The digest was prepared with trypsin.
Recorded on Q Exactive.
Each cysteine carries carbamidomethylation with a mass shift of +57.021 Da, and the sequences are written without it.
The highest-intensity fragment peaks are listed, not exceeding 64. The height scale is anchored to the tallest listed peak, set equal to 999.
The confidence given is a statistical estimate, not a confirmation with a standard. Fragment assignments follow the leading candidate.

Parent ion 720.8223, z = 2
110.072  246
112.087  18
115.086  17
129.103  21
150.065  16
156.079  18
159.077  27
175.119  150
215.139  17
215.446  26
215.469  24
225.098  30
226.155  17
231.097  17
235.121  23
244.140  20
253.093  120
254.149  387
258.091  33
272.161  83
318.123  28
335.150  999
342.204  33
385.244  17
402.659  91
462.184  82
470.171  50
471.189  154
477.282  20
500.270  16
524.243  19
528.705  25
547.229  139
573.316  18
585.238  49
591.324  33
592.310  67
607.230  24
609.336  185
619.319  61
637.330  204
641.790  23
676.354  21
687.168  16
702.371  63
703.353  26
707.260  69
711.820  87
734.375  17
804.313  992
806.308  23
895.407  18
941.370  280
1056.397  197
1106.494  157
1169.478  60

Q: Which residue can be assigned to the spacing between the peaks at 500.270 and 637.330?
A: The peaks are 137.060 apart, matching histidine (H) with residue mass 137.059.

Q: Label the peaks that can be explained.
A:
175.119 y1 +R
335.150 y2 +C
547.229 y4 +PD
707.260 y5 +C
804.313 y6 +P
402.659 y6^2+
941.370 y7 +H
471.189 y7^2+
1056.397 y8 +D
528.705 y8^2+
1169.478 y9 +I
585.238 y9^2+
641.790 y10^2+ +L
159.077 b2 +GT
272.161 b3 +L
385.244 b4 +I
500.270 b5 +D
637.330 b6 +H
734.375 b7 +P
1106.494 b10 +CPD
318.123 y2-NH3
462.184 y7-H2O^2+
254.149 b3-H2O
619.319 b6-H2O
609.336 a6
711.820 precursor-H2O^2+
215.139 internal TL
225.098 internal DH-CO
235.121 internal HP
253.093 internal DH
258.091 internal PC
342.204 internal LID
470.171 internal PCPD
110.072 immonium H
112.087 immonium R-NH3

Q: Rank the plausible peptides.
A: GTLIDHPCPDCR (confidence 99%)

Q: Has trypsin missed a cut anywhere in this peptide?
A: No missed cleavages.

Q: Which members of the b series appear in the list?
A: b2, b3, b4, b5, b6, b7 and b10.